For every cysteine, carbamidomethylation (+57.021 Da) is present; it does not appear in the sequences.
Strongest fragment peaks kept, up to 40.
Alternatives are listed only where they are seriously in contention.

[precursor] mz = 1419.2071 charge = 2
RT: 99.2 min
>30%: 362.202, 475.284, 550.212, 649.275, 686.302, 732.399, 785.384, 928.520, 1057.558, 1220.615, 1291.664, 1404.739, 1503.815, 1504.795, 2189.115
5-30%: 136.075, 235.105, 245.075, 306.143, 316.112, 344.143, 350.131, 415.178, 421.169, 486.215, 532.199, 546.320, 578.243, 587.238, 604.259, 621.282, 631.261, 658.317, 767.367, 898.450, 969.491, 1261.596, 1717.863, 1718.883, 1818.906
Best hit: AYADEVPSWTDVVIAYEPVWAIGTGK
Assignment confidence: very strong, 99%
PTMs: none
Elemental formula: C133H193N29O40
Monoisotopic mass: 2836.3960 Da
Mass error: +1.3 ppm
Explained intensity: 75%
Cleavages seen: 15 of 25
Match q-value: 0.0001
Organism: Marchantia polymorpha
Neutral mass: 2836.400 Da
Order not fixed by the main ion series: A1-Y2, P7-V12, P18-V19, G23-K26
Identified fragments:
362.20 → y4
475.28 → y5
546.32 → y6
732.40 → y7
928.52 → y9
1057.56 → y10
1220.62 → y11
1291.66 → y12
1404.74 → y13
1503.82 → y14
2189.12 → y20
235.11 → b2
306.14 → b3
421.17 → b4
550.21 → b5
649.28 → b6
532.20 → b5-18
631.26 → b6-18
621.28 → a6
245.08 → int. DE
316.11 → int. ADE
344.14 → int. DEV
350.13 → int. YAD
415.18 → int. ADEV
587.24 → int. PSWTD
136.08 → imm. Y

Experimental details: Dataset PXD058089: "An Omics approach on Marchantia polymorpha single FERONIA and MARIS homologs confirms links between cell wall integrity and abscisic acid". The sample derives from Marchantia polymorpha. Experimental condition: run type: fraction series; material: thallus with rhizoids; pooled conditions: Tak-1, Tak-2, Mpfer-1, Mpmri-1; extract: strong cation exchange fractionation; fraction: SCX fraction 7. The enzyme used for digestion was trypsin. Data were collected with HCD fragmentation on Q Exactive Plus.